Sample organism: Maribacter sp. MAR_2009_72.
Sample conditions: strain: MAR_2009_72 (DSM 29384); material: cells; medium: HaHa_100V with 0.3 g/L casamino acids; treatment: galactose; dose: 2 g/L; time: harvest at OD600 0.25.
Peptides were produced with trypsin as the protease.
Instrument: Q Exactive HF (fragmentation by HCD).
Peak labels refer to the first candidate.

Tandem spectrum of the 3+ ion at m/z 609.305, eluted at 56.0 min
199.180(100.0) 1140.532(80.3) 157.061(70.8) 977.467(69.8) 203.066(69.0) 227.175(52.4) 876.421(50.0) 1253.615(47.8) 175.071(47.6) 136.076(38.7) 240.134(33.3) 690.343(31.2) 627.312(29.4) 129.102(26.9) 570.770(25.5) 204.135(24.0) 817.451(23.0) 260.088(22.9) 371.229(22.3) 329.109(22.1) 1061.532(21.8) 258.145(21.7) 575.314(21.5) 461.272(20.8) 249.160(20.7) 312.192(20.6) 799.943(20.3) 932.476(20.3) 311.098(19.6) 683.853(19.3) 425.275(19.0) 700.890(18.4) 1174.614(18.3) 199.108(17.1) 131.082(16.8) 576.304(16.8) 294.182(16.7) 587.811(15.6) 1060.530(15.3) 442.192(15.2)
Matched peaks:
  204.14 y2
  461.27 y4
  576.30 y5
  690.34 y6
  876.42 y7
  977.47 y8
  1140.53 y9
  570.77 y9^2
  1253.62 y10
  627.31 y10^2
  683.85 y11^2
  203.07 b2
  260.09 b3
  129.10 y1-H2O
  329.11 b4-H2O
  442.19 b5-H2O
  932.48 b9-H2O
  175.07 a2
  199.18 int(LI-CO)
  227.18 int(LI)
  240.13 int(KE-H2O)
  258.15 int(KE)
  371.23 int(GSLI)
  136.08 immonium Y
Best hit: SDGSLILYTWNDKEGK
Reliability: confident, 99%
Not ruled out: none in contention
PTMs: none
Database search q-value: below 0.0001